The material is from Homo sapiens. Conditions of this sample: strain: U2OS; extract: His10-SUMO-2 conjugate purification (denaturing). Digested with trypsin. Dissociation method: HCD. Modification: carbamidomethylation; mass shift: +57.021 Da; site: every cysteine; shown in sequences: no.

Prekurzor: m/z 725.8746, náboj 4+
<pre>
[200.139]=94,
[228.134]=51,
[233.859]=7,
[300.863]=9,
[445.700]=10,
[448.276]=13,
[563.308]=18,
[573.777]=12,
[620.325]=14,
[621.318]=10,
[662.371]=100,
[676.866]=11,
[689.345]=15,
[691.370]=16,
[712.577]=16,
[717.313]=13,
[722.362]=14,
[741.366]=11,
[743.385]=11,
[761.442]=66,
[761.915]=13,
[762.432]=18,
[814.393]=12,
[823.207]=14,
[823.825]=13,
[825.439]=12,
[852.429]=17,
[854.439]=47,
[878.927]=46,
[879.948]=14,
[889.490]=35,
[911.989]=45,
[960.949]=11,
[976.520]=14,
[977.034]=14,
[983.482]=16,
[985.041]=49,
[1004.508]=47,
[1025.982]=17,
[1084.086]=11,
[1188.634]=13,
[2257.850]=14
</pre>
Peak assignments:
448.276	y4+
563.308	y5+ +D
662.371	y6+ +V
761.442	y7+ +V
889.490	y8+ +Q
1188.634	y11+ +GNQ
985.041	y18++
228.134	b2+ +NL
717.313	b7+
976.520	y18-NH3++
1084.086	y20-NH3++
200.139	a2+
Top candidate: NLSSDEATNPISRVLN(deam)GNQQVVDTSLK
Conf.: good, 85%
Could also be: -
Precursor error: +5.9 ppm | Explained intensity: 47% | Organism: Homo sapiens | Precursor neutral mass: 2899.469 Da